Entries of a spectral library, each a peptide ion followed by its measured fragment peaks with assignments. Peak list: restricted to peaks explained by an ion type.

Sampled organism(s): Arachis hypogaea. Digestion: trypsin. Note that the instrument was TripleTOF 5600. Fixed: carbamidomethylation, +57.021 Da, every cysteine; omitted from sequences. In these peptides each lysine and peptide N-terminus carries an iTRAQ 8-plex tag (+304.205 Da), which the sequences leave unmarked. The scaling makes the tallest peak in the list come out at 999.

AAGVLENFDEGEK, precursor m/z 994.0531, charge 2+
305.211 = 282 = whole tag
376.248 = 752 = b1
447.291 = 301 = b2
451.314 = 999 = y1
504.303 = 373 = b3
603.386 = 306 = b4
637.388 = 226 = y3
716.453 = 181 = b5
766.418 = 276 = y4
845.507 = 305 = b6
985.516 = 158 = prec-NH3 2+
1221.623 = 192 = b9
Chance of being right: 99%

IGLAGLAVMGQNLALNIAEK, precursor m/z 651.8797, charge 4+
102.056 = 386 = imm. E
300.129 = 273 = internal-GQN
413.211 = 218 = internal-GQNL
418.294 = 438 = b1
451.315 = 999 = y1
580.360 = 825 = y2
588.394 = 221 = b3
633.385 = 287 = y3-H2O
659.437 = 440 = b4
716.468 = 611 = b5
764.484 = 218 = y4
801.552 = 235 = a6
829.543 = 806 = b6
900.591 = 771 = b7
999.662 = 523 = b8
Chance of being right: 99%

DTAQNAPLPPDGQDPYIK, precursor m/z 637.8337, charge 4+
136.075 = 261 = imm. Y
420.237 = 396 = b1
451.316 = 999 = y1
495.220 = 160 = internal-PPDGQ
503.267 = 143 = b2-H2O
521.294 = 153 = b2
564.392 = 322 = y2
574.308 = 140 = b3-H2O
592.322 = 206 = b3
720.394 = 184 = b4
824.528 = 292 = y4
834.425 = 455 = b5
905.464 = 202 = b6
906.490 = 112 = y14-NH3 2+
1336.695 = 105 = y9
1433.741 = 319 = y10
Chance of being right: 99%

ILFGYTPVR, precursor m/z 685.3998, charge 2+
136.074 = 999 = imm. Y
175.118 = 785 = y1
354.214 = 510 = y3-NH3
371.241 = 267 = y3
418.289 = 827 = b1
531.381 = 461 = b2
692.369 = 436 = y6
839.451 = 800 = y7
952.516 = 757 = y8
Chance of being right: 99%